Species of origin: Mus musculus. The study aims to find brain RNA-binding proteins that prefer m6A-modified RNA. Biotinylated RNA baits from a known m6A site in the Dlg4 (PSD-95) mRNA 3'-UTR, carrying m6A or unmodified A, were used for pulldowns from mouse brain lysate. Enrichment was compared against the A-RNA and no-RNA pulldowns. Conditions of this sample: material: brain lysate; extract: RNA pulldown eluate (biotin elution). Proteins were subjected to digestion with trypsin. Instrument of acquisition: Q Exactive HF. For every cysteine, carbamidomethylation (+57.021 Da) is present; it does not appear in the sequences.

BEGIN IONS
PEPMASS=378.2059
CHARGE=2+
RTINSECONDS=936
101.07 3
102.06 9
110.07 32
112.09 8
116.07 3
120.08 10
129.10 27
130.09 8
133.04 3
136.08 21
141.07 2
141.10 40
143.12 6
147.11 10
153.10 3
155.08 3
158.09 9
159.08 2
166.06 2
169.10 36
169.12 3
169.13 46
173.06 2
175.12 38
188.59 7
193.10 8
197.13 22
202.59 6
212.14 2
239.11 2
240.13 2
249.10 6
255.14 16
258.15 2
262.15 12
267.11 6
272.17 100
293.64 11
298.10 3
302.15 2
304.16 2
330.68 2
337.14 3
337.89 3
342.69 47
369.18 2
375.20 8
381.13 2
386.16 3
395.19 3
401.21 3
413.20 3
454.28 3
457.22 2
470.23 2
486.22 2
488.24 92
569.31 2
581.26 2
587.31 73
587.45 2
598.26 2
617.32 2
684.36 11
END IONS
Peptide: APVSQ[+0.9840]PR
Reliability: very high, 99%
Next best: none
Formula: C32H54N10O11
Calculated mass: 754.3974 Da
Intensity explained: 68%
Backbone bonds with an ion: 6 of 6
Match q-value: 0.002
From protein: Ras GTPase-activating protein-binding protein 2 (G3bp2, P97379)
Organism: Mus musculus
Neutral mass: 754.397 Da
Order not fixed by the main ion series: none
Marked peaks: 112.09 is imm(R-NH3) | 141.10 is a2 | 158.09 is y1-NH3 | 169.10 is b2 | 169.13 is int. PV-CO | 175.12 is y1 | 197.13 is int. PV | 255.14 is y2-NH3 | 272.17 is y2 | 342.69 is y6++ | 401.21 is y3 | 413.20 is int. PVSQ[+0.9840] | 470.23 is y4-H2O | 488.24 is y4 | 569.31 is y5-H2O | 587.31 is y5 | 684.36 is y6